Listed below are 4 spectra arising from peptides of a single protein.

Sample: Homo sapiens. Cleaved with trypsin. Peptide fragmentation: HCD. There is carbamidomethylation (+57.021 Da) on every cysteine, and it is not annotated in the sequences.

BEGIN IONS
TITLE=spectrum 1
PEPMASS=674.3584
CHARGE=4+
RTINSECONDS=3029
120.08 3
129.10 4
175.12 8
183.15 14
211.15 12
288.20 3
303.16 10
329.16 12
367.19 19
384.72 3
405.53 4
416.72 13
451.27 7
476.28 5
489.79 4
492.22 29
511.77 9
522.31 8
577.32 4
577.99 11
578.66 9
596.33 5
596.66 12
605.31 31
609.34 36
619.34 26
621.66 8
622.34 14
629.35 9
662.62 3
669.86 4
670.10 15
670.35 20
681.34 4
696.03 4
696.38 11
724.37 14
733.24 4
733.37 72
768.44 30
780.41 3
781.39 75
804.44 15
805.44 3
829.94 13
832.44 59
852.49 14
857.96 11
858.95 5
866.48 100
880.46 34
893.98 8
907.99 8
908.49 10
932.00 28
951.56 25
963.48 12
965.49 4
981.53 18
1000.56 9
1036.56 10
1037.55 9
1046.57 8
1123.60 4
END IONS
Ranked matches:
1) RGDYLQVMPQRWKGVVGDSAYLR, 99%
Peak annotations:
  175.12 y1
  288.20 y2
  451.27 y3
  522.31 y4
  609.34 y5
  724.37 y6
  781.39 y7
  880.46 y8
  1036.56 y10
  866.48 y15^2
  577.99 y15^3
  932.00 y16^2
  621.66 y16^3
  981.53 y17^2
  329.16 b3
  492.22 b4
  605.31 b5
  303.16 b5^2
  733.37 b6
  367.19 b6^2
  832.44 b7
  416.72 b7^2
  963.48 b8
  829.94 b13^2
  907.99 b15^2
  696.03 b18^3
  857.96 y15-NH3^2
  577.32 a5
  804.44 a7
  669.86 parent-H2O^4
  670.10 parent-NH3^4
  670.35 parent-NH3^4 13C
  908.49 b15^2 13C

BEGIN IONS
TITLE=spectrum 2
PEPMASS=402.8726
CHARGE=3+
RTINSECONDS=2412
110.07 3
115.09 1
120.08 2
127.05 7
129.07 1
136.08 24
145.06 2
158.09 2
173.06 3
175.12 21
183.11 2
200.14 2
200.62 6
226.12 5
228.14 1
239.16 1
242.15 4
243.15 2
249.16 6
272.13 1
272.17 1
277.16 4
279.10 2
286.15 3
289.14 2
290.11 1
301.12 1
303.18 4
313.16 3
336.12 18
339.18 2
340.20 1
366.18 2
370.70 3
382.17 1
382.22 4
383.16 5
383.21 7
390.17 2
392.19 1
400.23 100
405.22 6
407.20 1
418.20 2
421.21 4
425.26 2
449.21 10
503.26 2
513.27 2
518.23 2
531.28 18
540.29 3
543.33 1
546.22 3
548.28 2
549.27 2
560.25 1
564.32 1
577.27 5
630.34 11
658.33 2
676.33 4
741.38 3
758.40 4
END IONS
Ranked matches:
1) GDYLQVMPQR, 99%
Peak annotations:
  175.12 y1
  303.18 y2
  400.23 y3
  200.62 y3^2
  531.28 y4
  630.34 y5
  758.40 y6
  173.06 b2
  336.12 b3
  449.21 b4
  577.27 b5
  676.33 b6
  158.09 y1-NH3
  286.15 y2-NH3
  382.22 y3-H2O
  383.21 y3-NH3
  741.38 y6-NH3
  658.33 b6-H2O
  145.06 a2
  421.21 a4
  549.27 a5
  200.14 QV-CO internal
  226.12 PQ internal
  228.14 QV internal
  242.15 LQ internal
  249.16 YL-CO internal
  277.16 YL internal
  279.10 DY internal
  392.19 DYL internal
  405.22 YLQ internal
  136.08 immonium Y

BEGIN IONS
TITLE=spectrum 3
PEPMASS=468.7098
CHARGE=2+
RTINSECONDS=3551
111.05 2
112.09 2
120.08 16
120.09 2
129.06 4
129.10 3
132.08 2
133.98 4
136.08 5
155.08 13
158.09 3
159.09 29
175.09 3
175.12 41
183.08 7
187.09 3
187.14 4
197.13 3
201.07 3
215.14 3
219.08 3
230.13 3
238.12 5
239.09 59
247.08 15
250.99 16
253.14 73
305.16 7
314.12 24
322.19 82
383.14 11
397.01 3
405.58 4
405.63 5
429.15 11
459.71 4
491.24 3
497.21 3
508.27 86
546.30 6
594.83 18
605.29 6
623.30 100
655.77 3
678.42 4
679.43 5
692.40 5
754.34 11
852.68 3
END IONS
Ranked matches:
1) [-17.0265]-QAMDWFR, 99%
Peak annotations:
  175.12 y1
  322.19 y2
  508.27 y3
  623.30 y4
  754.34 y5
  183.08 b2
  314.12 b3
  429.15 b4
  158.09 y1-NH3
  305.16 y2-NH3
  491.24 y3-NH3
  605.29 y4-H2O
  155.08 a2
  459.71 parent-H2O^2
  219.08 MD-CO internal
  247.08 MD internal
  112.09 immonium R-NH3
  120.08 immonium F
  159.09 immonium W

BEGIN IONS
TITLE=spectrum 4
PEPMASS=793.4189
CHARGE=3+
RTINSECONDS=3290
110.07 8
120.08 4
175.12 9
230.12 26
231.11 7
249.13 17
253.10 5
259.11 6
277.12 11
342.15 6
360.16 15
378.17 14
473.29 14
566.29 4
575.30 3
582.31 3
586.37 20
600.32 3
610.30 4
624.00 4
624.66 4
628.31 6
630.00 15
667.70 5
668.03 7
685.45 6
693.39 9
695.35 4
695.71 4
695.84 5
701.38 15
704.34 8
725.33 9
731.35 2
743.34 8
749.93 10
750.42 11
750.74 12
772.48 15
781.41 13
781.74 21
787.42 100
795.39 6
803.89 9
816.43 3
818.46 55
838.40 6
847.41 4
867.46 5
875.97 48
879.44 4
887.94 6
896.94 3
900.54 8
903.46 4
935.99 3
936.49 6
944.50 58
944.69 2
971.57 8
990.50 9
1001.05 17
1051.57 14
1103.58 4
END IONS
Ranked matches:
1) EFTLHDHLREEAQSVLGQLR, 99%
Peak annotations:
  175.12 y1
  473.29 y4
  586.37 y5
  685.45 y6
  772.48 y7
  900.54 y8
  971.57 y9
  693.39 y12^2
  749.93 y13^2
  818.46 y14^2
  875.97 y15^2
  944.50 y16^2
  1001.05 y17^2
  667.70 y17^3
  1051.57 y18^2
  701.38 y18^3
  277.12 b2
  378.17 b3
  628.31 b5
  743.34 b6
  575.30 b9^2
  704.34 b11^2
  803.89 b13^2
  847.41 b14^2
  896.94 b15^2
  867.46 y15-NH3^2
  935.99 y16-NH3^2
  259.11 b2-H2O
  360.16 b3-H2O
  610.30 b5-H2O
  725.33 b6-H2O
  566.29 b9-H2O^2
  695.84 b11-NH3^2
  731.35 b12-NH3^2
  795.39 b13-NH3^2
  838.40 b14-H2O^2
  887.94 b15-H2O^2
  249.13 a2
  600.32 a5
  787.42 parent-H2O^3
  253.10 HD internal
  110.07 immonium H
  120.08 immonium F
  668.03 y17^3 13C
  936.49 y16-NH3^2 13C

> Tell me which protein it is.
Galactoside alpha-(1,2)-fucosyltransferase 1 (FUT1, P19526).

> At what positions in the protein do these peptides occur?
EFTLHDHLREEAQSVLGQLR (184-203), RGDYLQVMPQRWKGVVGDSAYLR (221-243), GDYLQVMPQR (222-231), QAMDWFR (244-250).

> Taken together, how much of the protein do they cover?
50 of 365 residues, which is 14%.